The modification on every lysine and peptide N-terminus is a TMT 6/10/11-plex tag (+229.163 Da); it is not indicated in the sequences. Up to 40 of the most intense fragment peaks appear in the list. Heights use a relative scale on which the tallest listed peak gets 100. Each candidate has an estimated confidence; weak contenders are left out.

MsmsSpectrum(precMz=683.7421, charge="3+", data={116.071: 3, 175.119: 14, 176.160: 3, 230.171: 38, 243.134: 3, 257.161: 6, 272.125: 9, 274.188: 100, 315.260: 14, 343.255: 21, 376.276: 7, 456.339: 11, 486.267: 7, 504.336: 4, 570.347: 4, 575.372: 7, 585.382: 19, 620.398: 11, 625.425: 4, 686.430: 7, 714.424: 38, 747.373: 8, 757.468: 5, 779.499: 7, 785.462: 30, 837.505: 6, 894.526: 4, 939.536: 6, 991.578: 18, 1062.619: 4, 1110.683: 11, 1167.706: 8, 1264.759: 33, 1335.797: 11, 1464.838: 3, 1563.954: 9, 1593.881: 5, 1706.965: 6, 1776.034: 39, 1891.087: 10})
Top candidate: IIEEAPGPGIKPDVR
Confidence: very strong
Share of listed intensity explained: 84%
Backbone bonds with an ion: 10 of 14
Source protein: Methylcrotonoyl-CoA carboxylase subunit alpha, mitochondrial (MCCC1, A0A8C0TIF6)
Protein's organism: Canis lupus
Neutral mass: 2048.204 Da
Residues the ladder does not order: P8-K11, P12-D13
Marked peaks: 175.119 (y1), 230.171 (intact tag), 243.134 (int. IE), 257.161 (y2-NH3), 274.188 (y2), 315.260 (a1), 343.255 (b1), 456.339 (b2), 486.267 (y4), 570.347 (int. KPD), 585.382 (b3), 625.425 (int. PGIK), 686.430 (a4), 714.424 (b4), 757.468 (a5), 779.499 (int. PGPGIK), 785.462 (b5), 837.505 (int. PGIKPD), 939.536 (b7), 1110.683 (y8), 1167.706 (y9), 1264.759 (y10), 1335.797 (y11), 1464.838 (y12), 1563.954 (b11), 1593.881 (y13), 1706.965 (y14), 1776.034 (b13)

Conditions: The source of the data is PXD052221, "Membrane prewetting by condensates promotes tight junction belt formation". Species: Canis lupus familiaris. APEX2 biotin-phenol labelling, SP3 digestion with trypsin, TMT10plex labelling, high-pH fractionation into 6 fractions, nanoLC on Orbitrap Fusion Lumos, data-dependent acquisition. Experimental condition: strain: MDCK-II. Proteins were proteolysed with trypsin. Instrument | Orbitrap Fusion Lumos.